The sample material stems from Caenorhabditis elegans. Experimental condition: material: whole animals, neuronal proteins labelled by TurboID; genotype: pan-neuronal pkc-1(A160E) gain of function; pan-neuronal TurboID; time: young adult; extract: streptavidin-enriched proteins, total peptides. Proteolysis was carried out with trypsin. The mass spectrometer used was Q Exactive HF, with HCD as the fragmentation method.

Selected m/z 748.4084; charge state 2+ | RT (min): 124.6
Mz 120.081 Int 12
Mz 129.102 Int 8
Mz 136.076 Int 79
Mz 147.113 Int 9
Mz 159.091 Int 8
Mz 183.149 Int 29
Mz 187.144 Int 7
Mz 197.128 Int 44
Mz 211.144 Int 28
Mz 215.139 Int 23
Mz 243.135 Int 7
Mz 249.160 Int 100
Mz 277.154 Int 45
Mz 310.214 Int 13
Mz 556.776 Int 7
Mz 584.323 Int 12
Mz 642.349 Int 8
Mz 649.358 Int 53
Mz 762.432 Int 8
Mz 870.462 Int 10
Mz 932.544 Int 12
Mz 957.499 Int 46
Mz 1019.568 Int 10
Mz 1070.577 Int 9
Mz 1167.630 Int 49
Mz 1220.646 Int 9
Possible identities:
1) YLEASGLLPYLEK, 0.99
Calculated mass: 1494.7970 Da
Bonds covered: 7 of 12
Stretches of unproven order: Y1-L2, E3-A4, G6-L7, P9-L11
Fragment matches: 129.10: y1-H2O; 136.08: imm Y; 147.11: y1; 183.15: internal LP-CO; 211.14: internal LP; 215.14: internal LE-CO; 243.14: internal LE; 249.16: a2; 277.15: b2; 649.36: y5; 762.43: y6; 932.54: y8; 1019.57: y9; 1220.65: b11